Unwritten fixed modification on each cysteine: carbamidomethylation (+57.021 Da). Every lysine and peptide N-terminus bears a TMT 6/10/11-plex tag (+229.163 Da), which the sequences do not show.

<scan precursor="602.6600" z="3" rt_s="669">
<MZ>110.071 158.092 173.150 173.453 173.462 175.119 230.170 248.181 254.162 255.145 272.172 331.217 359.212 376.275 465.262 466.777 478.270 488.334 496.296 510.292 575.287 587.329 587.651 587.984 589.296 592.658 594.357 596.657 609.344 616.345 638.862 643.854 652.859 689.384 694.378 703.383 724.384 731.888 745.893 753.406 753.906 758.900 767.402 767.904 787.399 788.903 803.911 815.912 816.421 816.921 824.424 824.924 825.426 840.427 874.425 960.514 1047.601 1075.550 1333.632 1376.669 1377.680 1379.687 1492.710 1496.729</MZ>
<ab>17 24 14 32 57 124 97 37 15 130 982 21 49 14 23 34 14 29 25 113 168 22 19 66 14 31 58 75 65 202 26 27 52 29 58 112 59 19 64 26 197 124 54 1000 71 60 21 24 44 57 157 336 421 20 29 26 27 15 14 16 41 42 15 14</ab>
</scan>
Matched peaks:
| m/z | ion |
|---|---|
| 175.119 | y1 +R |
| 272.172 | y2 +P |
| 589.296 | y5 +STE |
| 787.399 | y7 +PT |
| 874.425 | y8 +S |
| 616.345 | y9(2+) +K |
| 724.384 | y11(2+) +TD |
| 359.212 | b1 +E |
| 575.287 | b3 +TD |
| 466.777 | b4(2+) +K |
| 510.292 | b5(2+) +S |
| 609.344 | b7(2+) +PT |
| 652.859 | b8(2+) +S |
| 703.383 | b9(2+) +T |
| 767.904 | b10(2+) +E |
| 158.092 | y1-NH3 |
| 254.162 | y2-H2O |
| 255.145 | y2-NH3 |
| 643.854 | b8-H2O(2+) |
| 694.378 | b9-H2O(2+) |
| 758.900 | b10-H2O(2+) |
| 331.217 | a1 |
| 596.657 | precursor-H2O(3+) |
| 230.170 | cleaved tag |
Potential peptides:
* ETDKSPTSTEPR [near certain, 99%]
Modifications: only the fixed ones; Chemical formula: C70[13C]8H130N18[15N]2O28; Calculated mass: 1804.9573 Da; Intensity explained: 62%; Bonds covered: 9 of 11; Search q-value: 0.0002; Protein match: Centriole, cilia and spindle-associated protein (CCSAP, Q6IQ19); Residues: 141-152; Precursor neutral mass: 1804.958 Da; Order taken from the database: T2-D3, P6-T7

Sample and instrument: The sample comes from Homo sapiens. The digestion used trypsin. Setup: Orbitrap Fusion, HCD.